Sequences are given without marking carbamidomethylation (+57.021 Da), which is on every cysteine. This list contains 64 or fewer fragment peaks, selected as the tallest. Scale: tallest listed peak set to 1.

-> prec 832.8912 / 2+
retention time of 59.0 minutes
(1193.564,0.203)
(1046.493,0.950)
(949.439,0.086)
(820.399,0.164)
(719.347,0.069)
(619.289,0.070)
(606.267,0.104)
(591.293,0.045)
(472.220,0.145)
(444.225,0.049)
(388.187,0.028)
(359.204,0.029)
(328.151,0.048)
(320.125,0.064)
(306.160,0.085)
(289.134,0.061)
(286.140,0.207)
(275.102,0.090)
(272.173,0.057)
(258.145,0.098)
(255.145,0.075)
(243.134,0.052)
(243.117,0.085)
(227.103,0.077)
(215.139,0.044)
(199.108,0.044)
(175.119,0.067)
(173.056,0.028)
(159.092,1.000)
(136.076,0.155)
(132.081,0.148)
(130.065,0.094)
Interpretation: DGLWFPETISCSPR - high
Mods: only the fixed ones | Formula: C74H109N19O23S | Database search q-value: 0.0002 | Protein match: Sushi, von Willebrand factor type A, EGF and pentraxin domain-containing protein 1 (SVEP1, F6Z058) | Protein positions: 3165-3178 | Species: Equus caballus | Order taken from the database: D1-G2, S10-C11
Explained peaks:
175.119 → y1
272.173 → y2
359.204 → y3
606.267 → y5
719.347 → y6
820.399 → y7
949.439 → y8
1046.493 → y9
1193.564 → y10
173.056 → b2
286.140 → b3
472.220 → b4
619.289 → b5
255.145 → y2-NH3
258.145 → a3
444.225 → a4
591.293 → a5
199.108 → internal PE-CO
215.139 → internal TI
227.103 → internal PE
328.151 → internal PET
159.092 → immonium W

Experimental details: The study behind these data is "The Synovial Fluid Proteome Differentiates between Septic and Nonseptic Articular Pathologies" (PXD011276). Species of origin: Equus caballus. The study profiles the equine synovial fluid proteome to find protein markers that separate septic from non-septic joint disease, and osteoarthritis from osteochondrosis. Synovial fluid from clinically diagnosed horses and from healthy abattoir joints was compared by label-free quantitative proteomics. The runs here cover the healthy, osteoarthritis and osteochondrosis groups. Conditions of this sample: material: synovial fluid; health: osteochondrosis; extract: ProteoMiner low-abundance protein enrichment, on-bead tryptic digest. The peptides come from proteins digested with trypsin. Mass spectrometer used: Q Exactive.